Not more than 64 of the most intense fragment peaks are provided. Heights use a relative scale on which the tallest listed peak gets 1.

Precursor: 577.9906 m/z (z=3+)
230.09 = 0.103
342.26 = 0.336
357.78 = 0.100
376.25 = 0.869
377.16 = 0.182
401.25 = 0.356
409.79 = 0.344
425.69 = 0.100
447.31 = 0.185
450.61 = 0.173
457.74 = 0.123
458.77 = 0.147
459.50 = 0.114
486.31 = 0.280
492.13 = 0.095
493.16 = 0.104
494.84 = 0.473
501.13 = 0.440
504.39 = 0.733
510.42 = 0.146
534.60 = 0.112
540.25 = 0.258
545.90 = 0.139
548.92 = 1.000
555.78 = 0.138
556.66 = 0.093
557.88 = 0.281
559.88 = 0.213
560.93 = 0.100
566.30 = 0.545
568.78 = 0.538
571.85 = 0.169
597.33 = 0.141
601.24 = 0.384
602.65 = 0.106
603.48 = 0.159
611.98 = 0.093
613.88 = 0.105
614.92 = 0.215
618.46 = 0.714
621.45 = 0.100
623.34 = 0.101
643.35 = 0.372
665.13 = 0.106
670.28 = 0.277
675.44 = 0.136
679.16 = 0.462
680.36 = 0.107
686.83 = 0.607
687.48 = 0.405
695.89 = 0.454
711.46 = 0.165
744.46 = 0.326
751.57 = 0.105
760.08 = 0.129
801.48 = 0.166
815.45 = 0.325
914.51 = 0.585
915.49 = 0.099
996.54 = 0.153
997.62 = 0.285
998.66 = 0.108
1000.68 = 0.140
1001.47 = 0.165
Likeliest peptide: VNQPASFAVSLNGAK(+229.16)
Estimated probability: 99%
Other contenders: none found
PTMs: a TMT 6/10/11-plex tag on K15 | Chemical formula: C74[13C]4H127N20[15N]O23 | Calculated mass: 1730.9518 Da | Precursor error: -1.1 ppm | Matched intensity: 60% | Protein match: Filamin-A (FLNA, P21333) | Protein's organism: Homo sapiens | Measured neutral mass: 1730.950 Da
Peaks accounted for: 342.26: b3; 376.25: y1; 377.16: y1+i; 409.79: y6^2; 447.31: y2; 457.74: b9^2; 459.50: y7^2; 494.84: y8^2; 501.13: b10^2; 504.39: y3; 510.42: b5; 548.92: b11-H2O^2; 557.88: b11^2; 568.78: y9^2; 597.33: b6; 611.98: y10^2; 614.92: b12^2; 618.46: y4; 643.35: b13^2; 679.16: b14^2; 695.89: y12^2; 744.46: b7; 760.08: y13^2; 801.48: y6-NH3; 815.45: b8; 914.51: b9; 915.49: b9+i; 1001.47: b10

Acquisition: Sample: Homo sapiens. The sample was digested using trypsin. Fragmentation by CID; spectra measured on Orbitrap Fusion Lumos. Expect fragment mass errors of up to 0.5 m/z.